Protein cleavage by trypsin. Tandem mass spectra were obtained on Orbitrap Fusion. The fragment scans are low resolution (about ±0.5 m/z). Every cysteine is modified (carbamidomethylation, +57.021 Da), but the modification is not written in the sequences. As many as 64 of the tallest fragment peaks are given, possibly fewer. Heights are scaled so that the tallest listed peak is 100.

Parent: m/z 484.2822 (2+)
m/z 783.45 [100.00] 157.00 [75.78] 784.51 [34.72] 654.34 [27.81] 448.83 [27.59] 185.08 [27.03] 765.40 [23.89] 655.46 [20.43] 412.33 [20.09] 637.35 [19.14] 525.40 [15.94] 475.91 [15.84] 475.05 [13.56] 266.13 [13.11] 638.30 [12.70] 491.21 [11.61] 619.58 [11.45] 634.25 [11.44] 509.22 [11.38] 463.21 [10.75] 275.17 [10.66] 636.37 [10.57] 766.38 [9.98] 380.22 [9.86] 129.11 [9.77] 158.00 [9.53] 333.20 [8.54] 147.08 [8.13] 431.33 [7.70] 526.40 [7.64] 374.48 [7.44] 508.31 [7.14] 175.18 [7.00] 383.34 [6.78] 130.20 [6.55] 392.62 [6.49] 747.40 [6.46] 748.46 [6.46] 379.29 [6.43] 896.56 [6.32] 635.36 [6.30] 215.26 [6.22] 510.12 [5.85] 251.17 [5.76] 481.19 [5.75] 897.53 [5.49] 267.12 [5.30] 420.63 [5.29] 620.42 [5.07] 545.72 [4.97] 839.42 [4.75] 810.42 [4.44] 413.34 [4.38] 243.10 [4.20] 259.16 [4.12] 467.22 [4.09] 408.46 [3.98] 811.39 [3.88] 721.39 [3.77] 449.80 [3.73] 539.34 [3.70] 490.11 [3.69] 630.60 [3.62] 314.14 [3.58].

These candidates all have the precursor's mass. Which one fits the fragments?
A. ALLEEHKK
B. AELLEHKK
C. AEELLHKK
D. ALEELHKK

Candidate D. b and y ions with a match: 8 for A, 7 for B, 7 for C and 11 for D.

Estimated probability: 99%
Marked peaks: {"147.08": "y1", "275.17": "y2", "412.33": "y3", "525.40": "y4", "654.34": "y5", "783.45": "y6", "896.56": "y7", "448.83": "y7^2+", "185.08": "b2", "314.14": "b3", "129.11": "y1-H2O", "508.31": "y4-NH3", "636.37": "y5-H2O", "637.35": "y5-NH3", "765.40": "y6-H2O", "157.00": "a2", "413.34": "y3 isotope", "784.51": "y6 isotope"}